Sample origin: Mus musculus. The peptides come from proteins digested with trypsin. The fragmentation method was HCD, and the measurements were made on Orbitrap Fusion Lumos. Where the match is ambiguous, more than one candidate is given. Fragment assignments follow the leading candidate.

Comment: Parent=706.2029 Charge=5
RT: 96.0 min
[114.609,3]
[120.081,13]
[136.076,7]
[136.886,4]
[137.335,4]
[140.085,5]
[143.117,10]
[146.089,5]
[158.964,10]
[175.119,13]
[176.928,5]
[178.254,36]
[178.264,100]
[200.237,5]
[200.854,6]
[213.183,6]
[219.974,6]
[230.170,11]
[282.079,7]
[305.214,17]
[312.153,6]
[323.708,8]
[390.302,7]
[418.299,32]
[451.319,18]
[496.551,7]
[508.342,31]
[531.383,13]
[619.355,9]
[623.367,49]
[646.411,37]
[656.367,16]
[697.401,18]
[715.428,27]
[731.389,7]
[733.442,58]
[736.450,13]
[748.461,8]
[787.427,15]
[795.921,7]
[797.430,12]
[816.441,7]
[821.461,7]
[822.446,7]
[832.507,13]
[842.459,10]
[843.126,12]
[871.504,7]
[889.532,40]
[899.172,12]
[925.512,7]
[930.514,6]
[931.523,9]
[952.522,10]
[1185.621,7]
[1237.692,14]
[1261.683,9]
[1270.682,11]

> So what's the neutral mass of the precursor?
Computed: 3525.978 Da. Method: (m/z − 1.00728) × 5.

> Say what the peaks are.
451.32 = y1, 508.34 = y2, 623.37 = y3, 736.45 = y4, 952.52 = y6, 842.46 = y17+++, 899.17 = y19+++, 418.30 = b1, 531.38 = b2, 646.41 = b3, 733.44 = b4, 832.51 = b5, 889.53 = b6, 821.46 = b17+++, 715.43 = b4-H2O, 390.30 = a1, 305.21 = tag ion

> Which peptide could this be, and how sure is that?
(tmtpro)-ILDSVGIEADDDRLNK(tmtpro)VISELN(deam)GK(tmtpro)
Est. probability: 99%